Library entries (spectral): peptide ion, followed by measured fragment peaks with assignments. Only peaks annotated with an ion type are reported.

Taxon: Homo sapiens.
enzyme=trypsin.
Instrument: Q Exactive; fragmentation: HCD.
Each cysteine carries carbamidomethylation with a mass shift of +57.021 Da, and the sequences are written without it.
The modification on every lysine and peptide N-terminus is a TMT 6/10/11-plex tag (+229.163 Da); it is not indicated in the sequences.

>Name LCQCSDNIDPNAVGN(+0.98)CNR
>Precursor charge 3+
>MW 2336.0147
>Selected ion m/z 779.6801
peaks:
1335.589(32) "b9",
1318.560(7) "b9-NH3",
1220.563(8) "b8",
1192.568(6) "a8",
1117.471(10) "y10",
1107.479(47) "b7",
1090.452(5) "b7-NH3",
1079.482(9) "a7",
1002.444(78) "y9",
993.436(52) "b6",
985.419(9) "y9-NH3",
975.422(4) "b6-H2O",
905.391(19) "y8",
888.368(4) "y8-NH3",
878.408(12) "b5",
791.377(21) "b4",
791.347(13) "y7",
763.381(17) "a4",
720.312(31) "y6",
631.345(42) "b3",
621.242(63) "y5",
604.215(9) "y5-NH3",
603.349(11) "a3",
564.220(19) "y4",
547.194(6) "y4-NH3",
546.210(4) "y4-H2O",
503.286(40) "b2",
477.138(3) "int CSDN",
475.290(6) "a2",
449.193(100) "y3",
432.166(10) "y3-NH3",
398.168(6) "int DPNA",
382.209(5) "int PNAV",
343.255(20) "b1",
333.087(5) "int GN(+0.98)C",
327.131(8) "int DPN",
315.260(8) "a1",
289.162(6) "y2",
289.096(7) "int CQ",
283.140(44) "int PNA",
272.136(8) "y2-NH3",
248.070(4) "int CS",
230.170(28) "cleaved tag",
230.077(6) "int DN",
228.134(5) "int NI",
213.087(4) "int DP",
212.103(35) "int PN",
186.088(5) "int NA",
185.092(3) "int DP-CO",
184.108(6) "int PN-CO",
175.119(20) "y1",
158.092(8) "y1-NH3",
133.043(12) "imm C(cam)",
112.087(3) "imm R-NH3"
P(correct): 99%

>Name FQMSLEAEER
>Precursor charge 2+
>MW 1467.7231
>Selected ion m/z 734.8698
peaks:
1165.578(15) "b8",
1137.587(5) "a8",
1092.503(22) "y9",
1036.535(14) "b7",
965.499(37) "b6",
964.443(16) "y8",
947.479(5) "b6-H2O",
937.503(7) "a6",
836.457(21) "b5",
833.401(12) "y7",
818.446(7) "b5-H2O",
808.466(5) "a5",
746.370(7) "y6",
725.868(7) "parent-H2O^2+",
723.371(34) "b4",
705.360(12) "b4-H2O",
636.339(21) "b3",
633.287(5) "y5",
608.344(10) "a3",
505.298(19) "b2",
504.242(26) "y4",
477.303(8) "a2",
377.239(24) "b1",
349.244(13) "a1",
304.162(52) "y2",
287.135(10) "y2-NH3",
230.170(100) "cleaved tag",
175.119(70) "y1",
158.092(12) "y1-NH3",
120.081(7) "imm F",
112.087(5) "imm R-NH3",
102.055(8) "imm E"
P(correct): 99%

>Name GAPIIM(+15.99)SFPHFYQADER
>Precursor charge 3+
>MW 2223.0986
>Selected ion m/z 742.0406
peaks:
1396.631(5) "y11",
1162.530(37) "y9",
1066.481(14) "y8 isotope",
1065.479(13) "y8",
998.593(8) "b8-CH4SO",
928.418(41) "y7",
915.519(9) "b7",
897.510(5) "b7-H2O",
887.524(4) "a7",
851.522(13) "b7-CH4SO",
781.350(20) "y6",
764.491(13) "b6-CH4SO",
681.452(55) "b5",
653.456(12) "a5",
618.285(7) "y5",
568.367(96) "b4",
540.371(22) "a4",
533.241(8) "y8^2+",
455.282(12) "b3",
382.188(10) "int FPH",
358.229(46) "b2",
330.235(10) "a2",
304.162(100) "y2",
287.192(13) "b1",
287.135(7) "y2-NH3",
286.152(4) "y2-H2O",
230.170(45) "cleaved tag",
175.119(29) "y1",
158.093(8) "y1-NH3",
136.076(7) "imm Y",
120.081(41) "imm F",
110.071(19) "imm H"
P(correct): 99%

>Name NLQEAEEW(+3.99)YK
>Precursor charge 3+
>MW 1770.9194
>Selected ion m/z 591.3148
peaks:
1044.524(4) "b7 isotope",
1043.524(4) "b7",
1016.535(2) "a7 isotope",
1015.526(1) "a7",
987.501(4) "y5",
969.490(2) "y5-H2O",
914.479(22) "b6",
897.459(2) "b6-NH3",
886.484(7) "a6",
858.457(9) "y4",
840.446(5) "y4-H2O",
785.437(36) "b5",
768.412(2) "b5-NH3",
757.442(6) "a5",
729.415(23) "y3",
714.399(70) "b4",
712.389(9) "y3-NH3",
711.406(1) "y3-H2O",
697.373(5) "b4-NH3",
686.405(16) "a4",
585.357(62) "b3",
568.330(2) "b3-NH3",
557.362(8) "a3",
539.340(100) "y2",
457.298(54) "b2",
429.303(14) "a2",
376.276(86) "y1",
359.250(1) "y1-NH3",
344.214(39) "b1",
330.130(3) "int EAE",
320.124(2) "int EW(+3.99)",
316.218(5) "a1",
312.119(3) "int EAE-H2O",
302.114(9) "int EW(+3.99)-H2O",
259.093(7) "int EE",
258.109(4) "int QE",
241.082(24) "int EE-H2O",
240.098(4) "int QE-H2O",
231.098(4) "int EE-CO",
230.170(31) "cleaved tag",
201.087(13) "int EA",
183.076(5) "int EA-H2O",
173.092(8) "int EA-CO",
136.076(18) "imm Y",
102.055(29) "imm E",
101.071(2) "imm Q"
P(correct): 90%

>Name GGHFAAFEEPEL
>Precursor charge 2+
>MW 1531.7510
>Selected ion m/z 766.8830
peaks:
1175.572(12) "b9",
1147.580(9) "a9",
1046.529(38) "b8",
1018.534(10) "a8",
917.485(31) "b7",
889.489(17) "a7",
770.416(71) "b6",
742.421(16) "a6",
699.379(74) "b5",
671.383(19) "a5",
628.341(68) "b4",
600.346(30) "a4",
481.273(100) "b3",
459.246(10) "b7^2+",
453.278(31) "a3",
406.162(9) "int FEE",
385.712(88) "b6^2+",
358.198(53) "y3",
344.214(13) "b2",
340.186(11) "y3-H2O",
261.144(12) "y2",
243.134(47) "y2-H2O",
230.170(30) "cleaved tag",
120.081(51) "imm F",
110.071(8) "imm H",
102.055(8) "imm E"
P(correct): 99%